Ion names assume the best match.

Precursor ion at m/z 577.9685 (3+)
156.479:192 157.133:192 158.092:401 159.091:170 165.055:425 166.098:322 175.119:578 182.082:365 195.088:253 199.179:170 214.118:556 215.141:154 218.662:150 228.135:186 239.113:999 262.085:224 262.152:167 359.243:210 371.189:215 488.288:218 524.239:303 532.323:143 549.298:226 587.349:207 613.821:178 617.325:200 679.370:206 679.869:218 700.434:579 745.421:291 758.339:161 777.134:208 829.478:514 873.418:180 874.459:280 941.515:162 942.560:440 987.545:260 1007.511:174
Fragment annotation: 158.092: y1-NH3 | 175.119: y1 | 262.085: b2 | 359.243: y3 | 371.189: IEQ internal | 549.298: y9-H2O++ | 613.821: y10-H2O++ | 617.325: y5 | 679.370: y11++ | 679.869: y11++ iso1 | 745.421: y6 | 874.459: y7 | 987.545: y8
Ranking:
#1 M(+15.99)NIIEQIEKEEIAR (prob. 99%)
Elemental formula: C73H126N20O26S
Theoretical neutral mass: 1730.8873 Da
Error: -2.1 ppm
Bond coverage: 8 of 13
Order taken from the database: M1-N2, I4-Q6, I12-A13

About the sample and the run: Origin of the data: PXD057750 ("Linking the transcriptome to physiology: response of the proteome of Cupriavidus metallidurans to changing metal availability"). The analysed material came from Cupriavidus metallidurans CH34. The sample: medium: Tris-buffered mineral salt medium with sodium gluconate. Protease: trypsin. Instrument used: Orbitrap Exploris 480. Fragmentation used: HCD.